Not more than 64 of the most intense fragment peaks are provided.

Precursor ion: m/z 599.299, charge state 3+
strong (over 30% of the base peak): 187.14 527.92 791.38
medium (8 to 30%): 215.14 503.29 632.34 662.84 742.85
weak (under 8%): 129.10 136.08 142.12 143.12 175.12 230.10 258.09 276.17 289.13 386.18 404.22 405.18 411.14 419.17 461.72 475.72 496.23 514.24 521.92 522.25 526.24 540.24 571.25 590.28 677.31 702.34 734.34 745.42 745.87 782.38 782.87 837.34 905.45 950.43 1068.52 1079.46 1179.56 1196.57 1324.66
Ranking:
#1 TIPC(+57.02)KQYC(+57.02)LEVQTR (prob. 0.99)
PTMs: carbamidomethylation on C4 and carbamidomethylation on C8
Elemental formula: C76H126N22O24S2
Monoisotopic mass: 1794.8757 Da
Ion assignments: imm(Y) at 136.08, y1 at 175.12, a2 at 187.14, b2 at 215.14, PC(+57.02)-28 internal at 230.10, PC(+57.02) internal at 258.09, y2 at 276.17, C(+57.02)K internal at 289.13, PC(+57.02)K internal at 386.18, y3 at 404.22, y4 at 503.29, PC(+57.02)KQ internal at 514.24, b8^2 at 526.24, y12^3 at 527.92, y9-17^2 at 590.28, y5 at 632.34, y10^2 at 662.84, PC(+57.02)KQY internal at 677.31, y11-17^2 at 734.34, y11^2 at 742.85, y6 at 745.42, y12-18^2 at 782.38, y12-17^2 at 782.87, y12^2 at 791.38, PC(+57.02)KQYC(+57.02) internal at 837.34, y7 at 905.45, y8 at 1068.52, y9-17 at 1179.56, y9 at 1196.57, y10 at 1324.66

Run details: Fragmentation = HCD. The sample consists of synthetic peptides.